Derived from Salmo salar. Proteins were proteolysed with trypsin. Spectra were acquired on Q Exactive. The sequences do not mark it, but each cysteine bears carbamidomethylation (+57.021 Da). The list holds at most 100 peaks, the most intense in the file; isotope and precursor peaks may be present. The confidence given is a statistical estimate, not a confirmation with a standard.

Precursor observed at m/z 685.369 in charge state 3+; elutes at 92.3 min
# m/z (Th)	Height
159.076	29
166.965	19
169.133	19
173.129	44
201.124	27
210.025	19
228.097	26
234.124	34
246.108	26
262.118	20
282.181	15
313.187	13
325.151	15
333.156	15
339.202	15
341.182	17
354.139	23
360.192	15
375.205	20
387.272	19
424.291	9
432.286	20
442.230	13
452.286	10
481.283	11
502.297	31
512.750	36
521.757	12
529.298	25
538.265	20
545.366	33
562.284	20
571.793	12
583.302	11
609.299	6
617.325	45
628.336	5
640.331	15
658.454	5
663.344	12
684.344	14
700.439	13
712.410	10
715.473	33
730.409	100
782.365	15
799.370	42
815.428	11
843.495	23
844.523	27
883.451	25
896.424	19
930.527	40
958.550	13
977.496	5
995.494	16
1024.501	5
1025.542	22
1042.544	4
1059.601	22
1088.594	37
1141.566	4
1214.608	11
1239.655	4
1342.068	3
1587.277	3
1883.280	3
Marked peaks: 173.129: y3^2+; 432.286: y4; 545.366: y5; 658.454: y6; 715.473: y7; 844.523: y8; 958.550: y9; 1059.601: y10; 262.118: b2; 333.156: b3; 583.302: b5; 799.370: b7; 896.424: b8; 995.494: b9; 977.496: b9-H2O; 234.124: a2; 354.139: HTD internal
Proposed peptide: NFAIHTDPVTNEGILSVVK
Chance of being right: 0.99
Close rivals: n/a
Molecular formula: C92H148N24O29
Monoisotopic mass: 2053.0844 Da
Bonds covered: 13 of 18
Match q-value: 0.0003